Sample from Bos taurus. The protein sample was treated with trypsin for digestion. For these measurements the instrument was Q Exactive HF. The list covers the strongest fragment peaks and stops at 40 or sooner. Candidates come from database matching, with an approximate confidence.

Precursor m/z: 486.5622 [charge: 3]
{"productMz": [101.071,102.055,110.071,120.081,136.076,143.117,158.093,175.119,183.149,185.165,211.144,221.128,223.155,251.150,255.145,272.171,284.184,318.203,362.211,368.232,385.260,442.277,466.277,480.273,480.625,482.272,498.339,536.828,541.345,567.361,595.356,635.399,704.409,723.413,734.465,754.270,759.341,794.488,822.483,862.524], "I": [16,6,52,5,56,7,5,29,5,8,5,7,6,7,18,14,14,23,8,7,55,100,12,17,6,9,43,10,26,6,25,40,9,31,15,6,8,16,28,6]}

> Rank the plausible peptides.
TFNM[+15.9949]DEYVGLPR, probability 99%

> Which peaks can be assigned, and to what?
immonium E = 102.055; immonium F = 120.081; immonium Y = 136.076; y(1)-NH3+ = 158.093; y(1)+ = 175.119; int(LP-CO) = 183.149; int(LP) = 211.144; a(2)+ = 221.128; y(2)-NH3+ = 255.145; y(2)+ = 272.171; y(3)-NH3+ = 368.232; y(4)+ = 442.277; y(5)+ = 541.345; y(6)+ = 704.409; b(6)+ = 754.270
Another precursor seems to contribute: LRDPLQVHLPLR (3+, m/z 486.30): b(4)+ = 482.272; y(4)+ = 498.339; b(5)+ = 595.356; y(5)+ = 635.399; b(6)+ = 723.413; y(6)+ = 734.465; b(7)+ = 822.483; y(7)+ = 862.524